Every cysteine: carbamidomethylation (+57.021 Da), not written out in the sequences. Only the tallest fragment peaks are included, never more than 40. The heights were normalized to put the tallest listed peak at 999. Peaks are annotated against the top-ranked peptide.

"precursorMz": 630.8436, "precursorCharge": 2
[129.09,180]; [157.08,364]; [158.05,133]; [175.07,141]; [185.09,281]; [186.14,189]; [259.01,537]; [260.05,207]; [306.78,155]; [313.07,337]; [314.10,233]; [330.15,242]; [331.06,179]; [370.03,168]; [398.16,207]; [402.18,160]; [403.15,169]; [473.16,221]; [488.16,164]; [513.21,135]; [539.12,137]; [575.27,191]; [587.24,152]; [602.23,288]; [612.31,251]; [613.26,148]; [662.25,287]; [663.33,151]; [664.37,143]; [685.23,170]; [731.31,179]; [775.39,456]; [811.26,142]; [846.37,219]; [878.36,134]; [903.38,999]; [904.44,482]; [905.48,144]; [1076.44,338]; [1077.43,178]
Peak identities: 129.09: y1-18; 259.01: b3; 260.05: y2; 330.15: a4; 398.16: b5-17; 488.16: y4; 575.27: y5; 587.24: y12^2+; 662.25: y6; 663.33: y6 13C; 775.39: y7; 846.37: y8; 903.38: y9; 904.44: y9 13C
Candidates, best first:
#1 SGNVGAISSEVLK (confident, 99%)
Modifications: none | Molecular formula: C53H93N15O20 | Explained intensity: 47% | Bond coverage: 9 of 12 | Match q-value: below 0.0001 | From protein: Protein tyrosine phosphatase (Tery_3848, Q10XY4) | Residues: 46-58 | Protein's organism: Trichodesmium erythraeum | Observed mass: 1259.673 Da | Order taken from the database: G2-N3, E10-V11, L12-K13

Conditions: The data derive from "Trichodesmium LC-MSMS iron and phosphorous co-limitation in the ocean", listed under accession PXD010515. In terms of species, the sample is from Trichodesmium erythraeum IMS101. Digestion enzyme: trypsin. Instrument = Orbitrap Fusion. MS2 resolution: low (0.5 m/z tolerance).